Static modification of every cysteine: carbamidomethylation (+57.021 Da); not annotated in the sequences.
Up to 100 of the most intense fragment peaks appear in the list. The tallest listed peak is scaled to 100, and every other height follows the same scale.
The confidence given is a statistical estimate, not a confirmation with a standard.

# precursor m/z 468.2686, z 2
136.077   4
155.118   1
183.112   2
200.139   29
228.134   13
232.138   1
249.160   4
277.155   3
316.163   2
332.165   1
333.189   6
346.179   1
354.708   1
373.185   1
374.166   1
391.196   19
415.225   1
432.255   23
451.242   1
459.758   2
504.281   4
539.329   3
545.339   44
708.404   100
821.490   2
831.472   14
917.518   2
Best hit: NLYIVTGR
Match probability: 99%
Mods: none | Monoisotopic mass: 934.5236 Da | Share of listed intensity explained: 91% | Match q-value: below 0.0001 | Organism: Sus scrofa
Fragment assignments:
232.138  y2
333.189  y3
432.255  y4
545.339  y5
708.404  y6
354.708  y6(2+)
821.490  y7
228.134  b2
391.196  b3
504.281  b4
316.163  y3-NH3
415.225  y4-NH3
373.185  b3-H2O
374.166  b3-NH3
200.139  a2
459.758  prec-NH3(2+)
249.160  int. LY-CO
277.155  int. LY
136.077  immonium Y

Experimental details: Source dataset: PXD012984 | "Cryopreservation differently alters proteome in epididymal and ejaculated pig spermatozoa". The sample was prepared from Sus scrofa domesticus. enzyme=trypsin. Measurements were performed with TripleTOF 5600 as the instrument.